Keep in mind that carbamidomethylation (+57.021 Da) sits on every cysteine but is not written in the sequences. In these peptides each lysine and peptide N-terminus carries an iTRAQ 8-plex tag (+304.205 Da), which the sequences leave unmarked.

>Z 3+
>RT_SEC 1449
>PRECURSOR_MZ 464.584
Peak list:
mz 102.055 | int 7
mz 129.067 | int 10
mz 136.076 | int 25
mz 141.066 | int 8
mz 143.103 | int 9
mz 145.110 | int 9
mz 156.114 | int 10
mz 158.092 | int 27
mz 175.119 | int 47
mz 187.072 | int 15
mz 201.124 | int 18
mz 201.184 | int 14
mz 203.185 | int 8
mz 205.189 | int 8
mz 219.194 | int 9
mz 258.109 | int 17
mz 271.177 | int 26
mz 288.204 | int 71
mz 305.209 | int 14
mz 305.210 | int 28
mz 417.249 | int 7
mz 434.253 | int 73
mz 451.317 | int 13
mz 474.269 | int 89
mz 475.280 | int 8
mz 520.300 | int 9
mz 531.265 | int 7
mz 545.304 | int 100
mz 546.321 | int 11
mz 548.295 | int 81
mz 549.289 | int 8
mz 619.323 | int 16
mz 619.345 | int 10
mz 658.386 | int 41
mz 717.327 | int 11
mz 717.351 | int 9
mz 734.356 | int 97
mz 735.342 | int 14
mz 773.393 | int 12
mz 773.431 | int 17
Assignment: ENADLAGELR
Est. probability: 99%
Cleavages seen: 9 of 9 | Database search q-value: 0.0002 | From protein: Myosin heavy chain 11 (MYH11, A0ABI7XLU1) | Protein's organism: Felis catus | Measured neutral mass: 1390.730 Da
Matched peaks: 102.055 is immonium E | 129.067 is internal AG | 158.092 is y1-NH3 | 175.119 is y1 | 187.072 is internal AD | 258.109 is internal AGE | 271.177 is y2-NH3 | 288.204 is y2 | 305.210 is tag ion | 417.249 is y3 | 434.253 is b1 | 474.269 is y4 | 520.300 is a2 | 531.265 is b2-NH3 | 545.304 is y5 | 548.295 is b2 | 619.345 is b3 | 658.386 is y6 | 717.327 is b4-NH3 | 734.356 is b4

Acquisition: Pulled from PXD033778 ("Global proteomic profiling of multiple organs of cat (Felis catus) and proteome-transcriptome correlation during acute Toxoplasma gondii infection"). Source species: Felis catus. Conditions of this sample: time: 7 days post-infection. Enzyme: trypsin. The instrument in this experiment was TripleTOF 5600.